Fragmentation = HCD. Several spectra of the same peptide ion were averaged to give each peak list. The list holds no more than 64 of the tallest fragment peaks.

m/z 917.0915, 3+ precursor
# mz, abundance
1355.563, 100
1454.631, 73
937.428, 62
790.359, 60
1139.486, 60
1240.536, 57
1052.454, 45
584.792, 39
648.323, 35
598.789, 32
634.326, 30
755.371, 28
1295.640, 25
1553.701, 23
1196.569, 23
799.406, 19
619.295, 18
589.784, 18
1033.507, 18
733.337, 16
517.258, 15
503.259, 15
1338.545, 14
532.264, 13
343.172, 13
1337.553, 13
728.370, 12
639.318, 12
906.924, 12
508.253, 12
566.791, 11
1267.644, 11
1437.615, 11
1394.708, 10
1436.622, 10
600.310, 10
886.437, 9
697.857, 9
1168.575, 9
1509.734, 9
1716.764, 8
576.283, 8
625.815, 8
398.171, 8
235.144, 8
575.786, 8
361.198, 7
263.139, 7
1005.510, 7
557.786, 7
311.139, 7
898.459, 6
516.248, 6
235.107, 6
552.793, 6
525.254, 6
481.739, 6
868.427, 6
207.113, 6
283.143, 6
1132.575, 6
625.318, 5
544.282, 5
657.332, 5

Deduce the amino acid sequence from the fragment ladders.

A neutral mass of 2748.253 Da follows from the precursor at m/z 917.0915 with charge 3+.

y ions: C-terminus first, starting mass water plus a proton (19.018):
y2 361.198: +342.180 = maybe R + W; order not shown
y4 532.264: +171.066 = maybe G + N; order not shown
y5 619.295: +87.031 = S
y6 733.337: +114.042 = N
y7 790.359: +57.022 = G
y8 937.428: +147.069 = F
y9 1052.454: +115.026 = D
y10 1139.486: +87.032 = S
y11 1240.536: +101.050 = T
y12 1355.563: +115.027 = D
y13 1454.631: +99.068 = V
y14 1553.701: +99.070 = V
y15 1716.764: +163.063 = Y
Subtract the last y ion from the whole peptide (MH+): 1032.50 = a gap that this step does not resolve

Take a proton (1.007) as the start and read the b series from the N-terminus:
b? 343.172: +342.165 = maybe R + W; order not shown
b? 600.310: +257.138 = maybe E + K, or R + T; order not shown
b? 657.332: +57.022 = G
b? 728.370: +71.038 = A
b? 799.406: +71.036 = A
b? 886.437: +87.031 = S
b? 1033.507: +147.070 = F
b? 1196.569: +163.062 = Y
b? 1295.640: +99.071 = V
b? 1394.708: +99.068 = V
b? 1509.734: +115.026 = D

These singly charged ions give only part of the sequence: <gap 342.165><gap 257.138>GAASFYVVDTSDFGNS<gap 171.066><gap 342.180>.

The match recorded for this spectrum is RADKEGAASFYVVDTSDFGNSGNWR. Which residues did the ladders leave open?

- RAD: calculated 342.165, observed 342.165
- KE: calculated 257.138, observed 257.138
- GN: calculated 171.064, observed 171.066
- WR: calculated 342.180, observed 342.180
Whole peptide: calculated 2748.253 Da, measured 2748.253.

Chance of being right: 99%
Peak assignments:
207.11 → internal SF-CO
235.11 → internal SF
235.14 → internal YV-CO
263.14 → internal YV
283.14 → internal FY-CO
311.14 → internal FY
343.17 → b3
361.20 → y2
398.17 → internal SFY
508.25 → b10-H2O 2+
517.26 → b10 2+
532.26 → y4
589.78 → b11-H2O 2+
598.79 → b11 2+
600.31 → b5
619.30 → y5
639.32 → b6-H2O
648.32 → b12 2+
657.33 → b6
697.86 → b13 2+
728.37 → b7
733.34 → y6
755.37 → b14 2+
790.36 → y7
799.41 → b8
868.43 → b9-H2O
886.44 → b9
906.92 → b17 2+
937.43 → y8
1005.51 → a10
1033.51 → b10
1052.45 → y9
1139.49 → y10
1168.58 → a11
1196.57 → b11
1240.54 → y11
1267.64 → a12
1295.64 → b12
1337.55 → y12-H2O
1338.55 → y12-NH3
1355.56 → y12
1394.71 → b13
1436.62 → y13-H2O
1437.62 → y13-NH3
1454.63 → y13
1509.73 → b14
1553.70 → y14
1716.76 → y15